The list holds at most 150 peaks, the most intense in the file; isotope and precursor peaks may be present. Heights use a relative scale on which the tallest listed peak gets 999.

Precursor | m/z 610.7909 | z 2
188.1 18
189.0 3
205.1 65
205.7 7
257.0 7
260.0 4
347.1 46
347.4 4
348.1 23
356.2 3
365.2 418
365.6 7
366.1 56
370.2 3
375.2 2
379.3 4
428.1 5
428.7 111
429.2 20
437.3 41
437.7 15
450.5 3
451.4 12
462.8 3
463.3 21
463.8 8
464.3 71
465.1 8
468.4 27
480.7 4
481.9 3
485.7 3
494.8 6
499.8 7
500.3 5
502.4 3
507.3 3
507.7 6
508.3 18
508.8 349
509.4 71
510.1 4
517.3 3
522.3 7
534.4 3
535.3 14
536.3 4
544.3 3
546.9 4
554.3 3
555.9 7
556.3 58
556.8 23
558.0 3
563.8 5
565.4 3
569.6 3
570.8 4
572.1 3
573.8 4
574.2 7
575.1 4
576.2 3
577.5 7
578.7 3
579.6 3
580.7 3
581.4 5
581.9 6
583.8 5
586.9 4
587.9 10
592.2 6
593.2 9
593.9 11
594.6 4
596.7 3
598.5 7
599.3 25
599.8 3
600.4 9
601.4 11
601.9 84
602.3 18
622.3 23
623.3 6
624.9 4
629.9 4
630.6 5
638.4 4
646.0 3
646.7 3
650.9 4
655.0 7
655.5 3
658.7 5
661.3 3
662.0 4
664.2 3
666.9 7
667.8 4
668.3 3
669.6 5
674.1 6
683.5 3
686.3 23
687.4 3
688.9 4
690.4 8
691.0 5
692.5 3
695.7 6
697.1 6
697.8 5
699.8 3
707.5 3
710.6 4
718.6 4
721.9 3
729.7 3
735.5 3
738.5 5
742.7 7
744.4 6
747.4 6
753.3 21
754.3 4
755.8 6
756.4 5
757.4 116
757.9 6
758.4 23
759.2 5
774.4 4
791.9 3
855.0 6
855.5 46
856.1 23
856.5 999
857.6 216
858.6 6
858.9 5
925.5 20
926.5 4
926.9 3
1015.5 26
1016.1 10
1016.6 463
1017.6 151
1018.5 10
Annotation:
- y1 +W, 205.1
- y2 +C[Carbamidomethyl], 365.2
- y3 +V, 464.3
- y5 +SA, 622.3
- y6 +M, 753.3
- b1 +[TMTpro]-Y, 468.4
- b2 +M, 599.3
- b3 +S, 686.3
- b4 +A, 757.4
- b5 +V, 856.5
- b6 +C[Carbamidomethyl], 1016.6
- y2-H2O, 347.1
- precursor-H2O^2+, 601.9
- y3 isotope, 465.1
- y5 isotope, 623.3
- b3 isotope, 687.4
- y6 isotope, 754.3
- b5 isotope, 857.6
- b6 isotope, 1017.6
Match: [TMTpro]-YMSAVC[Carbamidomethyl]W - almost certain, 99%
Elemental formula: C49[13C]7H82N10[15N]2O14S2
Calculated monoisotopic mass: 1219.5690 Da
Share of listed intensity explained: 64%
Bonds covered: 6 of 6
Cleavage: one end was not made by the enzyme
Residues whose order the peaks leave open: none

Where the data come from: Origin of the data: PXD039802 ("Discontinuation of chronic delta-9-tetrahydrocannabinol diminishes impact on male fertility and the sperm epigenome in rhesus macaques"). Material from Macaca mulatta was analysed. The sample: run type: fraction series; material: seminal fluid; mixed conditions: pre-THC, moderate THC, heavy THC and post-discontinuation samples plus pooled reference. Digestion: trypsin. For these measurements the instrument was Orbitrap Fusion. Fragments were measured at unit resolution, so match them within 0.5 m/z.